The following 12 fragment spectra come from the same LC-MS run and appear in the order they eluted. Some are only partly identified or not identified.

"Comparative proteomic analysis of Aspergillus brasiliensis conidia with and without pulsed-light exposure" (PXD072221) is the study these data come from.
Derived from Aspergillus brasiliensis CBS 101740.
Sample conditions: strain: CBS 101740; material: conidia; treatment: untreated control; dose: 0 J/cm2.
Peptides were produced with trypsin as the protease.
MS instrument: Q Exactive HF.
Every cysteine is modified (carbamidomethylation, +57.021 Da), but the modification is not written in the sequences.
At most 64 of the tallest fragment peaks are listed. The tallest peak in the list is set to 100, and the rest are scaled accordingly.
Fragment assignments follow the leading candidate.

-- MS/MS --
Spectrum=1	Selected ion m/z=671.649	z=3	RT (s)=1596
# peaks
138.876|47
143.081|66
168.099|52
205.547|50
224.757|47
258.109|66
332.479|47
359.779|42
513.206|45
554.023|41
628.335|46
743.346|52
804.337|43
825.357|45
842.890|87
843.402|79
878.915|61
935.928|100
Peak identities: 143.081: b2, 258.109: b3, 743.346: y11^2, 842.890: y13^2, 935.928: y15^2
Possible identities:
  AADAAQYREEFEAEREK, probability 0.90
Calculated monoisotopic mass: 2011.9235 Da
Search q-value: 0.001

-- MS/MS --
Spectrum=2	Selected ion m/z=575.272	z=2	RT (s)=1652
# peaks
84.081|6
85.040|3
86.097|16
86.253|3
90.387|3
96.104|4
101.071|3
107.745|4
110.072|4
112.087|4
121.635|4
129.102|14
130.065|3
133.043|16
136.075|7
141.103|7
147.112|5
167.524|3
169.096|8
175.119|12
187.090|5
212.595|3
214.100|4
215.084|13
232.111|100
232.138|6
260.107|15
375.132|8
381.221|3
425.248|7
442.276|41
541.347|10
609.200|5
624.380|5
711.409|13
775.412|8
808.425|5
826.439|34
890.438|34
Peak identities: 86.097: immonium L/I, 112.087: immonium R-17, 133.043: a1, 175.119: y1, 232.111: a2, 232.138: y2, 260.107: b2, 375.132: b3, 425.248: y4-17, 442.276: y4, 541.347: y5, 609.200: b5, 624.380: y6-64, 711.409: y7-64, 775.412: y7, 826.439: y8-64, 890.438: y8
Possible identities:
  CVDSM[+15.9949]VPIGR, probability 0.99
Calculated monoisotopic mass: 1148.5318 Da
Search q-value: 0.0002

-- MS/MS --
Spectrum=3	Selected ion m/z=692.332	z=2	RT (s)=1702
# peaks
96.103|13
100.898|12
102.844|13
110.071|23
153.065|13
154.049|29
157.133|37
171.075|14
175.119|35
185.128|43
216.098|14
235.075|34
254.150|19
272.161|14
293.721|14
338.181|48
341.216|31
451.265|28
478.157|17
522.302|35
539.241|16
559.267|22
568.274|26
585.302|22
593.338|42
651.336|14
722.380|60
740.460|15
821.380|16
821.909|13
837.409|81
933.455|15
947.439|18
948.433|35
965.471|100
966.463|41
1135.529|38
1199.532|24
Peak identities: 157.133: a2, 175.119: y1, 185.128: b2, 235.075: internal SM[+15.9949], 254.150: b3-18, 272.161: b3, 338.181: y2, 451.265: y3, 478.157: internal SM[+15.9949]QD, 522.302: y4, 593.338: y5, 722.380: y6, 837.409: y7, 948.433: y8-17, 965.471: y8, 1135.529: y10-64, 1199.532: y10
Possible identities:
  LASM[+15.9949]QDEAAIYR, probability 0.99
Calculated monoisotopic mass: 1382.6500 Da
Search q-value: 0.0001

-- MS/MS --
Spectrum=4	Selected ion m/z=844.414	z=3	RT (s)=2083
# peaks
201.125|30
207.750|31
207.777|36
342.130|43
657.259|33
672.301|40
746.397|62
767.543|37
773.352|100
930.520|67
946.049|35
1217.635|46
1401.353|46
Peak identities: 342.130: internal PED, 672.301: b6, 746.397: y6, 773.352: b7, 930.520: y8, 1217.635: y11
Possible identities:
  NRDNATTPEDSLDTAALDQKVEK, probability 0.60

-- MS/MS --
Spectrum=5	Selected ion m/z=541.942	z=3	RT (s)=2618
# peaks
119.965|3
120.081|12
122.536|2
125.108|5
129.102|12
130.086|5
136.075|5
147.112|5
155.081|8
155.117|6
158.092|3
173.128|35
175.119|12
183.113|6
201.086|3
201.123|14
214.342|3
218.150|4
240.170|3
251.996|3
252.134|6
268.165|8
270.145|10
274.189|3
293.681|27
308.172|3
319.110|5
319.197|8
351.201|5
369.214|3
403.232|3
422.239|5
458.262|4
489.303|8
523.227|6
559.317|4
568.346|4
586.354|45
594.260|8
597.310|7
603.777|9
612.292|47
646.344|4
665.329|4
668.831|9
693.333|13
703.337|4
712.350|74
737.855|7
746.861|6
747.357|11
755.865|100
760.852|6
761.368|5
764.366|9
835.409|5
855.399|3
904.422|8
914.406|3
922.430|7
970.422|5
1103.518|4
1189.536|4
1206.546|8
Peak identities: 120.081: immonium F, 158.092: y1-17, 173.128: a2, 175.119: y1, 183.113: b2-18, 201.123: b2, 270.145: b3-18, 597.310: y4, 603.777: y9-17^2, 612.292: y9^2, 668.831: y10^2, 703.337: y11-18^2, 712.350: y11^2, 746.861: y12-18^2, 747.357: y12-17^2, 755.865: y12^2, 855.399: y6, 970.422: y7, 1206.546: y9-17
Possible identities:
  LSSIPRDEEFQFR, probability 0.99
Calculated monoisotopic mass: 1622.8053 Da
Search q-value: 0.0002
Probable second peptide in the scan: GNDVHAVAASLPGITAK (3+), giving 147.112: y1, 218.150: y2, 319.197: y3, 489.303: y5, 523.227: b5, 586.354: y6, 594.260: b6, 693.333: b7, 764.366: b8, 835.409: b9, 922.430: b10

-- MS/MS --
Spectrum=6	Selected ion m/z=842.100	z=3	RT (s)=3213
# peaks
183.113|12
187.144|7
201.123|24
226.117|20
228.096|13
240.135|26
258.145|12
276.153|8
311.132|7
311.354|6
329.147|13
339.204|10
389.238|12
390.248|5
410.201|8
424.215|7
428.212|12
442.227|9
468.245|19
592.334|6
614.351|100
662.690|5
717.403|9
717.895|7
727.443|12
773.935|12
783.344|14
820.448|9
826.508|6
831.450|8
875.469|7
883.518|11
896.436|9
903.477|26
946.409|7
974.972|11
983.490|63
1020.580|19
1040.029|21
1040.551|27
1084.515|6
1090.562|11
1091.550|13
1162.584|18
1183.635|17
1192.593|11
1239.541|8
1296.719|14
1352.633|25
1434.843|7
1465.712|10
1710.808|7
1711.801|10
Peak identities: 183.113: b2-18, 201.123: b2, 226.117: internal PQ, 240.135: b3-18, 258.145: b3, 276.153: y2, 339.204: internal IPQ, 389.238: y3, 428.212: b5-18, 468.245: internal PQLE, 592.334: y10^2, 614.351: y5, 717.403: y12^2, 727.443: y6, 773.935: y13^2, 826.508: y7, 831.450: y14^2, 883.518: y8, 903.477: y16^2, 974.972: y17-17^2, 983.490: y17^2, 1020.580: y9, 1040.029: y18^2, 1090.562: y19^2, 1162.584: y21^2, 1183.635: y10, 1296.719: y11
Possible identities:
  VTGSTICGSDLHLYHGVIPQLEK, probability 0.99
Calculated monoisotopic mass: 2523.2792 Da
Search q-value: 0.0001

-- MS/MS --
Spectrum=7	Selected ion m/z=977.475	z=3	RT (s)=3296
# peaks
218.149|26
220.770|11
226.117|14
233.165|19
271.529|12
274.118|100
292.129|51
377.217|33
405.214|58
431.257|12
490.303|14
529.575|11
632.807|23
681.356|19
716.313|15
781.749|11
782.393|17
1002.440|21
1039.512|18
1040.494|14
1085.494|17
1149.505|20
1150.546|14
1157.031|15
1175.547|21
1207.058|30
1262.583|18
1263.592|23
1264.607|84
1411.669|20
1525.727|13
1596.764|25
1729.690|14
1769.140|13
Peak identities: 218.149: y2, 226.117: internal PQ, 274.118: b3-18, 292.129: b3, 377.217: a4, 405.214: b4, 431.257: y4, 632.807: y11^2, 681.356: y6, 782.393: y7, 1039.512: y9, 1150.546: y10-17, 1207.058: y22^2, 1263.592: y23^2, 1264.607: y11, 1411.669: y12, 1525.727: y13, 1596.764: y14
Possible identities:
  GSFIITSSM[+15.9949]SGHIANFPQEQTSYNVAK, probability 0.90
Calculated monoisotopic mass: 2929.3916 Da
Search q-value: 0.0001

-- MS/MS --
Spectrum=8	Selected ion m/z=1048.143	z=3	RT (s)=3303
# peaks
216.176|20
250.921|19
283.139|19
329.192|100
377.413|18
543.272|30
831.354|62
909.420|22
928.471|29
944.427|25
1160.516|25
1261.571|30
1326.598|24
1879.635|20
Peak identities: 283.139: internal APN, 329.192: y3, 831.354: y8, 928.471: b9, 944.427: y9, 1160.516: y11, 1261.571: y12, 1326.598: b13
Possible identities:
  GTNLKEGDIPDDAPNASWTTDIGSENDPGR, probability 0.60

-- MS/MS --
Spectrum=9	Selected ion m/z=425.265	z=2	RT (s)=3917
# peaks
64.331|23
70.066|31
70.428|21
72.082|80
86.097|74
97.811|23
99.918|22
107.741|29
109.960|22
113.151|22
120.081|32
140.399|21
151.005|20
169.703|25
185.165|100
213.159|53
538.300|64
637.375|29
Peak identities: 70.066: immonium P, 72.082: immonium V, 86.097: immonium L/I, 120.081: immonium F, 185.165: a2, 213.159: b2, 538.300: y4, 637.375: y5
Possible identities:
  VLVPFFK, probability 0.80

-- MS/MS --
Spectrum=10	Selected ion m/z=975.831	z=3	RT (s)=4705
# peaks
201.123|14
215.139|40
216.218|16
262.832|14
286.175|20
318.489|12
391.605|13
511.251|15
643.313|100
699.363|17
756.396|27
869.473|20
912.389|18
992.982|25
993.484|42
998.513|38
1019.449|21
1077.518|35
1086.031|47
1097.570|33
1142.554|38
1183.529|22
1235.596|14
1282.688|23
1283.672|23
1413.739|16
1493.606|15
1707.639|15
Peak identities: 215.139: b2, 286.175: b3, 511.251: b6-18, 643.313: y5, 756.396: y6, 869.473: y7, 992.982: y18^2, 993.484: y18^2 M+1, 998.513: b10, 1077.518: y19-17^2, 1086.031: y19^2, 1097.570: y9, 1142.554: y20^2, 1282.688: y11, 1413.739: y12
Possible identities:
  TIAADGLIWGDNGEVMGKVELIPQNER, probability 0.90
Calculated monoisotopic mass: 2924.4702 Da
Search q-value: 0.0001

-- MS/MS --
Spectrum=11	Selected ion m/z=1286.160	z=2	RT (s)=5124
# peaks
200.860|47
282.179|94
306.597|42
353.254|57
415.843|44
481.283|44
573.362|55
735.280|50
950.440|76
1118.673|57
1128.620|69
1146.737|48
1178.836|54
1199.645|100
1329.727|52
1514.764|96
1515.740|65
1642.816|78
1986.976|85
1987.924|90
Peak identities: 282.179: b3, 573.362: y5, 1128.620: y10, 1199.645: y11, 1514.764: y14, 1642.816: y15, 1986.976: y18
Possible identities:
  IPAVGFGTWQDAEAQEQAVLEAIK, probability 0.90
Calculated monoisotopic mass: 2570.3017 Da
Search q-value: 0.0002

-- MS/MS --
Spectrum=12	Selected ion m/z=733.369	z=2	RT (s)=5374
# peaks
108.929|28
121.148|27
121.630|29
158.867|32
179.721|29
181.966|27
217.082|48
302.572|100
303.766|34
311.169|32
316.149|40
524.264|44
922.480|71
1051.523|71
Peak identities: 217.082: b2, 316.149: b3, 524.264: y4, 922.480: y8, 1051.523: y9
Possible identities:
  TDVVEGIIDAMFR, probability 0.90
Calculated monoisotopic mass: 1464.7283 Da
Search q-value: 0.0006